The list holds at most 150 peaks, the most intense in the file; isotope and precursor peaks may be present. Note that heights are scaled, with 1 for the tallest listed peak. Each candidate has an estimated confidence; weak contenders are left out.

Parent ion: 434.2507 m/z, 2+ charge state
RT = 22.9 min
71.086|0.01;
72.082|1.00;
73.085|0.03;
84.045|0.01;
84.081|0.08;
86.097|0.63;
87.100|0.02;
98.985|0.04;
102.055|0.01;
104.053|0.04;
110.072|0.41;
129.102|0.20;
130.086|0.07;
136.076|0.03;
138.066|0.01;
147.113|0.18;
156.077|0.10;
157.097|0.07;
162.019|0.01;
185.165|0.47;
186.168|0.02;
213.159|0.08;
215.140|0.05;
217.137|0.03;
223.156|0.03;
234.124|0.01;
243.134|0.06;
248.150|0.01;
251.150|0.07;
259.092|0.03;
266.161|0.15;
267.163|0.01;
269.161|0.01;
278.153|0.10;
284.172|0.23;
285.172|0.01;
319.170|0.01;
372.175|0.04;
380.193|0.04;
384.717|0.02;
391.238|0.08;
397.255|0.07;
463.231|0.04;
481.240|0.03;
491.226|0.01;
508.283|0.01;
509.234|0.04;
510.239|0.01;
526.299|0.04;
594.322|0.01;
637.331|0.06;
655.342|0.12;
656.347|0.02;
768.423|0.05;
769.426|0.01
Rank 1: VLEELHK (99%)
PTMs: none; Theoretical neutral mass: 866.4862 Da; Intensity explained: 87%; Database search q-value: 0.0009; Protein's organism: Homo sapiens; Precursor neutral mass: 866.487 Da; Residues whose order the peaks leave open: none
Annotation:
72.082 → Imm-V
86.097 → Imm-L/I
185.165 → a2
110.072 → Imm-H
284.172 → y2
129.102 → y1-H2O
147.113 → y1
266.161 → y2-H2O
655.342 → y5
213.159 → b2
84.081 → Imm-K-NH3
130.086 → y1-NH3
397.255 → y3
251.150 → int. LH
243.134 → int. LE
637.331 → y5-H2O
215.140 → int. LE-CO
768.423 → y6
372.175 → int. LEE
380.193 → int. ELH
509.234 → int. EELH
526.299 → y4
223.156 → int. LH-CO
73.085 → Imm-V isotope
259.092 → int. EE
186.168 → a2 isotope
656.347 → y5 isotope
384.717 → y6++
87.100 → Imm-L/I isotope
510.239 → int. EELH isotope
508.283 → y4-H2O
102.055 → Imm-E
769.426 → y6 isotope
84.045 → Imm-E-H2O
285.172 → y2 isotope
319.170 → y5-H2O++
267.163 → y2-H2O isotope

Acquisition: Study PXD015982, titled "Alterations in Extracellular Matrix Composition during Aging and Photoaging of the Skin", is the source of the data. The analysed material came from Homo sapiens. Recorded for this sample: material: skin, hip; extract: cellular fraction (NaCl/CHAPS). Digestion: trypsin. These spectra were measured on LTQ Orbitrap Velos.